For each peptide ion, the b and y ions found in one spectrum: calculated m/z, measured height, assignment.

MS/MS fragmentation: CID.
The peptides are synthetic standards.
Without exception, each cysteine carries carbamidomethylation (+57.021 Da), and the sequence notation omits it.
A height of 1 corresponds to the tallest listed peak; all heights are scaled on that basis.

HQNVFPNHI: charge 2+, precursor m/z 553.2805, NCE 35
Mz 266.125 Int 0.17 [b2]
Mz 269.161 Int 0.11 [y2]
Mz 362.182 Int 0.05 [b6++]
Mz 380.168 Int 0.04 [b3]
Mz 383.204 Int 0.02 [y3]
Mz 419.204 Int 0.01 [b7++]
Mz 479.236 Int 0.28 [b4]
Mz 480.257 Int 0.46 [y4]
Mz 484.751 Int 0.07 [y8++]
Mz 487.733 Int 1.00 [b8++]
Mz 626.305 Int 0.39 [b5]
Mz 627.325 Int 0.33 [y5]
Mz 723.357 Int 0.02 [b6]
Mz 726.393 Int 0.06 [y6]
Mz 837.400 Int 0.24 [b7]
Mz 840.436 Int 0.31 [y7]
Mz 968.495 Int 0.07 [y8]
Mz 974.459 Int 0.02 [b8]

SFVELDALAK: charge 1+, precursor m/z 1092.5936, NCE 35
Mz 331.234 Int 0.04 [y3]
Mz 334.176 Int 0.03 [b3]
Mz 402.271 Int 0.58 [y4]
Mz 463.219 Int 0.16 [b4]
Mz 517.298 Int 0.25 [y5]
Mz 576.303 Int 0.19 [b5]
Mz 630.382 Int 0.67 [y6]
Mz 691.330 Int 0.28 [b6]
Mz 759.425 Int 0.40 [y7]
Mz 762.367 Int 1.00 [b7]
Mz 858.493 Int 0.21 [y8]
Mz 875.451 Int 0.91 [b8]
Mz 946.488 Int 0.52 [b9]
Mz 1005.562 Int 0.10 [y9]

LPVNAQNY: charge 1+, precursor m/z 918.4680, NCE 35
Mz 296.124 Int 0.05 [y2]
Mz 310.213 Int 0.03 [b3]
Mz 424.255 Int 0.34 [b4]
Mz 495.293 Int 0.60 [b5]
Mz 609.263 Int 0.32 [y5]
Mz 623.351 Int 0.96 [b6]
Mz 708.331 Int 0.07 [y6]
Mz 737.394 Int 1.00 [b7]
Mz 805.384 Int 0.52 [y7]

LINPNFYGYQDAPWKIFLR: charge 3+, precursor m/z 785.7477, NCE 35
Mz 227.175 Int 0.02 [b2]
Mz 341.218 Int 0.08 [b3]
Mz 515.813 Int 0.03 [y8++]
Mz 699.382 Int 0.03 [b6]
Mz 747.399 Int 0.03 [y12++]
Mz 828.930 Int 0.08 [y13++]
Mz 902.464 Int 0.03 [y14++]
Mz 959.583 Int 0.03 [y7]
Mz 960.986 Int 0.02 [b16++]
Mz 1008.012 Int 1.00 [y16++]
Mz 1065.034 Int 0.95 [y17++]

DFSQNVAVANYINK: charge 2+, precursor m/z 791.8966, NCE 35
Mz 261.156 Int 0.10 [y2]
Mz 374.240 Int 0.15 [y3]
Mz 411.229 Int 0.02 [y7++]
Mz 446.748 Int 0.03 [y8++]
Mz 478.193 Int 0.05 [b4]
Mz 537.303 Int 0.28 [y4]
Mz 553.304 Int 0.02 [y10++]
Mz 592.236 Int 0.04 [b5]
Mz 617.333 Int 0.03 [y11++]
Mz 651.346 Int 0.44 [y5]
Mz 660.849 Int 0.04 [y12++]
Mz 691.305 Int 0.16 [b6]
Mz 722.383 Int 1.00 [y6]
Mz 734.383 Int 0.09 [y13++]
Mz 762.342 Int 0.33 [b7]
Mz 821.452 Int 0.49 [y7]
Mz 861.410 Int 0.35 [b8]
Mz 892.489 Int 0.29 [y8]
Mz 932.447 Int 0.20 [b9]
Mz 991.557 Int 0.03 [y9]
Mz 1046.490 Int 0.12 [b10]
Mz 1105.600 Int 0.04 [y10]
Mz 1209.553 Int 0.14 [b11]
Mz 1322.638 Int 0.16 [b12]
Mz 1436.680 Int 0.08 [b13]

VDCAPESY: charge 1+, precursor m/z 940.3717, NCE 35
Mz 375.133 Int 0.02 [b3]
Mz 446.170 Int 0.05 [b4]
Mz 495.209 Int 1.00 [y4]
Mz 543.223 Int 0.01 [b5]
Mz 566.246 Int 0.10 [y5]
Mz 672.266 Int 0.11 [b6]
Mz 726.276 Int 0.10 [y6]
Mz 759.298 Int 0.23 [b7]

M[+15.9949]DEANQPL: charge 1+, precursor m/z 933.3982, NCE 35
Mz 357.213 Int 0.02 [y3]
Mz 392.112 Int 0.03 [b3]
Mz 463.149 Int 0.04 [b4]
Mz 471.256 Int 0.02 [y4]
Mz 542.293 Int 0.03 [y5]
Mz 577.192 Int 0.06 [b5]
Mz 671.336 Int 0.08 [y6]
Mz 705.251 Int 1.00 [b6]
Mz 802.304 Int 0.03 [b7]

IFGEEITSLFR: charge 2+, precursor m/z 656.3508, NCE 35
Mz 261.160 Int 0.17 [b2]
Mz 318.181 Int 0.05 [b3]
Mz 322.187 Int 0.12 [y2]
Mz 435.271 Int 0.09 [y3]
Mz 447.224 Int 0.10 [b4]
Mz 522.303 Int 0.30 [y4]
Mz 526.275 Int 0.01 [y9++]
Mz 576.266 Int 0.15 [b5]
Mz 599.809 Int 0.25 [y10++]
Mz 623.351 Int 0.56 [y5]
Mz 689.350 Int 0.18 [b6]
Mz 736.435 Int 0.35 [y6]
Mz 790.398 Int 0.07 [b7]
Mz 865.478 Int 0.38 [y7]
Mz 877.430 Int 0.03 [b8]
Mz 990.514 Int 0.06 [b9]
Mz 994.520 Int 0.08 [y8]
Mz 1051.542 Int 1.00 [y9]
Mz 1137.583 Int 0.03 [b10]
Mz 1198.610 Int 0.08 [y10]

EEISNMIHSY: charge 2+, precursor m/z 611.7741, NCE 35
Mz 182.081 Int 0.05 [y1]
Mz 259.092 Int 0.13 [b2]
Mz 269.113 Int 0.15 [y2]
Mz 372.177 Int 0.06 [b3]
Mz 406.172 Int 0.98 [y3]
Mz 426.189 Int 0.04 [y7++]
Mz 459.209 Int 0.02 [b4]
Mz 482.731 Int 0.44 [y8++]
Mz 519.256 Int 0.72 [y4]
Mz 521.237 Int 0.07 [b9++]
Mz 573.251 Int 0.05 [b5]
Mz 650.297 Int 0.78 [y5]
Mz 704.292 Int 0.07 [b6]
Mz 764.340 Int 0.39 [y6]
Mz 817.376 Int 0.12 [b7]
Mz 851.372 Int 1.00 [y7]
Mz 954.435 Int 0.06 [b8]
Mz 964.456 Int 0.34 [y8]
Mz 1041.467 Int 0.04 [b9]

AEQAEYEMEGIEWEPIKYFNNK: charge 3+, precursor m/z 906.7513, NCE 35
Mz 329.146 Int 0.04 [b3]
Mz 400.183 Int 0.04 [b4]
Mz 512.285 Int 0.04 [y8++]
Mz 529.225 Int 0.07 [b5]
Mz 576.806 Int 0.04 [y9++]
Mz 669.846 Int 0.07 [y10++]
Mz 685.330 Int 0.02 [y5]
Mz 692.289 Int 0.07 [b6]
Mz 734.367 Int 0.11 [y11++]
Mz 790.909 Int 0.04 [y12++]
Mz 813.425 Int 0.02 [y6]
Mz 819.420 Int 0.29 [y13++]
Mz 821.331 Int 0.07 [b7]
Mz 883.941 Int 0.19 [y14++]
Mz 949.461 Int 0.32 [y15++]
Mz 952.372 Int 0.03 [b8]
Mz 1013.983 Int 0.51 [y16++]
Mz 1023.562 Int 0.02 [y8]
Mz 1081.414 Int 0.05 [b9]
Mz 1095.514 Int 1.00 [y17++]
Mz 1138.436 Int 0.02 [b10]
Mz 1152.605 Int 0.03 [y9]
Mz 1160.036 Int 0.56 [y18++]
Mz 1195.554 Int 0.74 [y19++]
Mz 1251.520 Int 0.13 [b11]
Mz 1259.583 Int 0.27 [y20++]
Mz 1380.562 Int 0.01 [b12]